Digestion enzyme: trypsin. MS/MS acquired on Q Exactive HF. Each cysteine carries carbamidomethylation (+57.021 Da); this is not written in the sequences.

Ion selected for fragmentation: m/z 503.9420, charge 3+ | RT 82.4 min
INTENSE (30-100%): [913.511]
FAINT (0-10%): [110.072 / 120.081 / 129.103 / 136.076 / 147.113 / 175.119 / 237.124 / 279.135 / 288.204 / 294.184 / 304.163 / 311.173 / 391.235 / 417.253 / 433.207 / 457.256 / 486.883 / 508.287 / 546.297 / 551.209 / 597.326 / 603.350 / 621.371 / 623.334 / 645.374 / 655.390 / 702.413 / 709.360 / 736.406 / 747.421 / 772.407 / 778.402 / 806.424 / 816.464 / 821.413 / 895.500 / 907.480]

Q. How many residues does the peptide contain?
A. A total of 13 residues.

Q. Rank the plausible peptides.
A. TYGFKPNVVSIER
Reliability: almost certain, 99%
Other candidates: none

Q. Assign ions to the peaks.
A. 120.081 -> immonium F | 136.076 -> immonium Y | 175.119 -> y1 | 237.124 -> a2 | 304.163 -> y2 | 311.173 -> internal-PNV | 417.253 -> y3 | 457.256 -> y8 2+ | 603.350 -> y5 | 702.413 -> y6 | 816.464 -> y7 | 895.500 -> y8-H2O | 907.480 -> b8 | 913.511 -> y8

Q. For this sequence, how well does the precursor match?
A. The calculated m/z is 503.9402, so the error is +3.6 ppm.

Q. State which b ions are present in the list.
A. b8.

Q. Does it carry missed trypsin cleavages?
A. None.